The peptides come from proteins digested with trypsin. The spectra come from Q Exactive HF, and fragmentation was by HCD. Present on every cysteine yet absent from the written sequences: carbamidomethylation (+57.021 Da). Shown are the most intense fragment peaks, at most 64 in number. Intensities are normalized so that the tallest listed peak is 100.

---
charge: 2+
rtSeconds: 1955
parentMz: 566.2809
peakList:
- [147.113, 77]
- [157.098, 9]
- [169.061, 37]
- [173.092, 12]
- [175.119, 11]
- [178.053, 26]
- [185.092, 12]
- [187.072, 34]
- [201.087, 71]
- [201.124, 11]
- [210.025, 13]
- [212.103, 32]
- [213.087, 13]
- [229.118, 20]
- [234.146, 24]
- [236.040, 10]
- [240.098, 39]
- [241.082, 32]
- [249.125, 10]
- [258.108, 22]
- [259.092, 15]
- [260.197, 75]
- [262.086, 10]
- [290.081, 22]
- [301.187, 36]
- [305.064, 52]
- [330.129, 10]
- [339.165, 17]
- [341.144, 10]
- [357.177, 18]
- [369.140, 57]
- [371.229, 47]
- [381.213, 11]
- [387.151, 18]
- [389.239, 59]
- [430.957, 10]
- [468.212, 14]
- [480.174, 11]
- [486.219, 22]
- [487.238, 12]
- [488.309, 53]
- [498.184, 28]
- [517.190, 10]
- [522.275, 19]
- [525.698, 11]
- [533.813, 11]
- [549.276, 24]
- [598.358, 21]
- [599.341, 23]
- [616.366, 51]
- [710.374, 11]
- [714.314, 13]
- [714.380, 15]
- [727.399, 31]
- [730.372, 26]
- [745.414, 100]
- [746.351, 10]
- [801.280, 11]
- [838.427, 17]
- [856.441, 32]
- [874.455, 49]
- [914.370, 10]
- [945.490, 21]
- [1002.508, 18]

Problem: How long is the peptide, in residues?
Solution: Peptide length = 10 residues.

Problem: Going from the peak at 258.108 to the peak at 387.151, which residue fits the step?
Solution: Spacing 129.043 -> glutamate (E), residue mass 129.043.

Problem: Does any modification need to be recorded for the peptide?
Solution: The answer is no.

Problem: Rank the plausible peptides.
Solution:
1) EGAEEQVEIK, probability 0.99

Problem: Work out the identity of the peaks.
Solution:
| m/z | ion |
|---|---|
| 147.11 | y1 |
| 169.06 | b2-H2O |
| 173.09 | int(AE-CO) |
| 187.07 | b2 |
| 201.09 | int(AE) |
| 201.12 | int(VE-CO) |
| 229.12 | int(VE) |
| 240.10 | b3-H2O |
| 241.08 | int(EE-H2O) |
| 258.11 | b3 |
| 259.09 | int(EE) |
| 260.20 | y2 |
| 330.13 | int(AEE) |
| 339.17 | int(EQV-H2O) |
| 357.18 | int(EQV) |
| 369.14 | b4-H2O |
| 371.23 | y3-H2O |
| 387.15 | b4 |
| 389.24 | y3 |
| 486.22 | int(EEQV) |
| 488.31 | y4 |
| 498.18 | b5-H2O |
| 598.36 | y5-H2O |
| 599.34 | y5-NH3 |
| 616.37 | y5 |
| 727.40 | y6-H2O |
| 745.41 | y6 |
| 856.44 | y7-H2O |
| 874.46 | y7 |
| 945.49 | y8 |
| 1002.51 | y9 |

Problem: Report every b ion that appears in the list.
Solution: b2, b3 and b4.

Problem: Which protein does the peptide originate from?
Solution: Cell growth regulator with EF hand domain protein 1 (Cgref1, Q8R1U2), residues 237 to 246.

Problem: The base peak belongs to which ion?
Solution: m/z 745.414: y6, the last 6 residues (EQVEIK), charge 1+.

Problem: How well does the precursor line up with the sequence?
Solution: The theoretical value, m/z 566.2800, yields a relative error of +1.5 ppm.